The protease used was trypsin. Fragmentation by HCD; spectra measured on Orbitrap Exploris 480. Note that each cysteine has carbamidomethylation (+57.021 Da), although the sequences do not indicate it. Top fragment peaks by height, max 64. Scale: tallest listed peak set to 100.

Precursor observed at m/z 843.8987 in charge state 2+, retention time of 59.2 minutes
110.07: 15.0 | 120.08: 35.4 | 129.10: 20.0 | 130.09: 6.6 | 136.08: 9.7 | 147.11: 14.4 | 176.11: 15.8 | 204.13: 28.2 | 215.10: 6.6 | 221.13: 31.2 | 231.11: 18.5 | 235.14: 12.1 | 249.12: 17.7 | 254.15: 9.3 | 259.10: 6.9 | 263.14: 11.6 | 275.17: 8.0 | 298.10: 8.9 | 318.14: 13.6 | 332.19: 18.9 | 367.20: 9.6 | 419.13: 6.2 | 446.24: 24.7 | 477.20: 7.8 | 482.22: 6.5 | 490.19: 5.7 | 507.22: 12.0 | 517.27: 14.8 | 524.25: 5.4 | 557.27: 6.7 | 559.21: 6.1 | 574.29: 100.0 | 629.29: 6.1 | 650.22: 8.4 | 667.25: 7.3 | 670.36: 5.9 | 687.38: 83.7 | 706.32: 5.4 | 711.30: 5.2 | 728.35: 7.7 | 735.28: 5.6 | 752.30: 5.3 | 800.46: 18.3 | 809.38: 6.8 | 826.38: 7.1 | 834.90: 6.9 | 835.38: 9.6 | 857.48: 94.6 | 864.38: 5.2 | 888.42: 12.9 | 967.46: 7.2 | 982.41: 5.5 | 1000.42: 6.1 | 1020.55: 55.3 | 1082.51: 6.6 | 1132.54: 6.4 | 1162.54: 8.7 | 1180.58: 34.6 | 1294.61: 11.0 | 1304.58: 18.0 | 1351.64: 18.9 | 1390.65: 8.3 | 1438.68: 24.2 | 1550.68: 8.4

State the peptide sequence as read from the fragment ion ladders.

The precursor, m/z 843.8987 with charge state 2+, has neutral mass 1685.783 Da.

y ions, from the C-terminus, starting at water plus a proton (19.018):
y1 147.11: +128.09 = K
y2 204.13: +57.02 = G
y3 275.17: +71.04 = A
y4 332.19: +57.02 = G
y5 446.24: +114.05 = N
y6 517.27: +71.03 = A
y7 574.29: +57.02 = G
y8 687.38: +113.09 = L/I
y9 800.46: +113.08 = L/I
y10 857.48: +57.02 = G
y11 1020.55: +163.07 = Y
y12 1180.58: +160.03 = C(+57.02)
y13 1294.61: +114.03 = N
y14 1351.64: +57.03 = G
y15 1438.68: +87.04 = S
Last y ion to whole peptide (MH+): 248.11 = a gap that fits F + T (order open)

With a proton (1.007) as the starting point, the b ladder from the N-terminus reads:
b2 249.12: +248.11 = a gap that fits F + T (order open)
b? 507.22: +258.10 = a mass that would fit E + E
b? 667.25: +160.03 = C(+57.02)
b? 1000.42: +333.17 = a stretch that the mass alone does not identify

Partial sequence: <gap 248.11>SGNCYGLLGANGAGK. L is written for L/I.

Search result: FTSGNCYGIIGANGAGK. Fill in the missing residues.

The gap of 248.11 is FT, calculated 248.116.
Calculated mass 1685.783 Da; observed 1685.783 Da.

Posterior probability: 99%
Assignments: imm(F) (120.08); y1-H2O (129.10); y1-NH3 (130.09); imm(Y) (136.08); y1 (147.11); y2 (204.13); a2 (221.13); b2-H2O (231.11); b2 (249.12); internal SGN (259.10); y3 (275.17); b3-H2O (318.14); y4 (332.19); internal SGNC (419.13); y5 (446.24); b5-NH3 (490.19); b5 (507.22); y6 (517.27); y7-NH3 (557.27); y7 (574.29); b6-NH3 (650.22); b6 (667.25); y8-NH3 (670.36); y8 (687.38); y9 (800.46); y10 (857.48); b9-H2O (982.41); b9 (1000.42); y11 (1020.55); y12 (1180.58); y13 (1294.61); y14 (1351.64); y15 (1438.68)